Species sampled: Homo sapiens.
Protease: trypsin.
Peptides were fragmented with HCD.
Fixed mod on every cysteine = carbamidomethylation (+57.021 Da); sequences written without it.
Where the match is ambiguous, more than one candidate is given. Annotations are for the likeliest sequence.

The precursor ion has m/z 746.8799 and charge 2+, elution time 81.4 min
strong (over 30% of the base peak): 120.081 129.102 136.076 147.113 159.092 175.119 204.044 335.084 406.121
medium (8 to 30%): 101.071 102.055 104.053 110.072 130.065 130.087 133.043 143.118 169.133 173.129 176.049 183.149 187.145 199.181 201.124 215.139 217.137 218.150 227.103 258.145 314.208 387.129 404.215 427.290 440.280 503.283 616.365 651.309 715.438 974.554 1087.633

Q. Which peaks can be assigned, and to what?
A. 102.055 is imm(E), 104.053 is imm(M), 129.102 is y1-H2O, 130.087 is y1-NH3, 133.043 is imm(C(cam)), 147.113 is y1, 176.049 is a1, 201.124 is y2-NH3, 204.044 is b1, 218.150 is y2, 335.084 is b2, 404.215 is y4, 406.121 is b3, 503.283 is y5, 616.365 is y6, 715.438 is y7, 974.554 is y10, 1087.633 is y11

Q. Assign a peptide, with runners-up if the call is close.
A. (carb)-CMALSTAVLVGEAK, near certain, 99%

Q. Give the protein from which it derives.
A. Methylmalonate-semialdehyde/malonate-semialdehyde dehydrogenase [acylating], mitochondrial (ALDH6A1, Q02252), residues 317 to 330.

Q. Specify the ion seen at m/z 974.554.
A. You are looking at y10 at m/z 974.554, which corresponds to the last 10 residues (STAVLVGEAK), charge 1+.